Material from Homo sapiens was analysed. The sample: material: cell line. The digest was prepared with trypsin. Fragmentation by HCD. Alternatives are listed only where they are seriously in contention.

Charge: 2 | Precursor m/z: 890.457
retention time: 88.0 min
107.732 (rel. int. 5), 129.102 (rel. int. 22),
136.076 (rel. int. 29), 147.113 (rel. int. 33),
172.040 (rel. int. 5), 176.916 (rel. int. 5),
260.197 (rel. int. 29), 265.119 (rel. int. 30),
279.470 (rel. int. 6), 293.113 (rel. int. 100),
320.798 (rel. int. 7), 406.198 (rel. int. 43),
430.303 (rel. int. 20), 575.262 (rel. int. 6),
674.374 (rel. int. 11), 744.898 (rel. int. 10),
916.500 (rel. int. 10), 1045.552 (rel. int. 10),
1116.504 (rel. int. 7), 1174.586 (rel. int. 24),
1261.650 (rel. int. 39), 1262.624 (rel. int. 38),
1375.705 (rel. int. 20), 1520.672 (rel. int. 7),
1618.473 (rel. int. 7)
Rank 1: YELLSEENKEN(deam)GIIK
How sure: 0.99
Calculated mass: 1778.8938 Da; Cleavages seen: 8 of 14; Order not shown by the fragments: Y1-E2, L4-S5, E7-K9, E10-N11, G12-I13
Annotation: 147.113: y1 | 260.197: y2 | 430.303: y4 | 674.374: y6 | 1045.552: y9 | 1174.586: y10 | 293.113: b2 | 406.198: b3 | 129.102: y1-H2O | 265.119: a2 | 136.076: imm Y